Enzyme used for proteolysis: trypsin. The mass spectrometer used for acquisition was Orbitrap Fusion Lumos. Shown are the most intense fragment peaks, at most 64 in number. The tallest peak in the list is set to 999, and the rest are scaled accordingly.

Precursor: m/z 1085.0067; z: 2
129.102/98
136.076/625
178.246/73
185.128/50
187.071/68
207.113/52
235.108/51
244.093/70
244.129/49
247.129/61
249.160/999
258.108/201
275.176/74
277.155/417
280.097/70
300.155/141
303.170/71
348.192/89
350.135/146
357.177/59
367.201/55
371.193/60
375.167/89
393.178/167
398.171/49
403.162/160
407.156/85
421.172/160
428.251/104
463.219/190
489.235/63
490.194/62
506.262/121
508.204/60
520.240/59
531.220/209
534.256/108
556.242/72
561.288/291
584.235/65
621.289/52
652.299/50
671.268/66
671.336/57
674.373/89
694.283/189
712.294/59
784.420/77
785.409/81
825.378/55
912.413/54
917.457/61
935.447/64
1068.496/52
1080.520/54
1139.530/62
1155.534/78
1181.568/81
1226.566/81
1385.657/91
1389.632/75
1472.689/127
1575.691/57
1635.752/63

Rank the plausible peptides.
1) YIADAYSGFTYDQLKDALD, probability 0.99

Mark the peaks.
immonium Y at 136.08, int. IA at 185.13, int. AD at 187.07, int. AY-CO at 207.11, int. AY at 235.11, int. DQ at 244.09, int. KD at 244.13, y2 at 247.13, a2 at 249.16, int. ADA at 258.11, b2 at 277.16, y3-H2O at 300.16, b3 at 348.19, int. DAY at 350.14, int. DQL at 357.18, int. IADA at 371.19, int. SGFT at 393.18, int. YDQ at 407.16, int. ADAY at 421.17, int. LKDA at 428.25, b4 at 463.22, a5 at 506.26, int. TYDQ at 508.20, int. YDQL at 520.24, b5 at 534.26, y5 at 561.29, y6 at 674.37, y7-H2O at 784.42, y7-NH3 at 785.41, y8 at 917.46, y9 at 1080.52, y10 at 1181.57, y12 at 1385.66, y13 at 1472.69, y14 at 1635.75

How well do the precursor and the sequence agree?
Error +1.8 ppm vs. calculated m/z 1085.0048.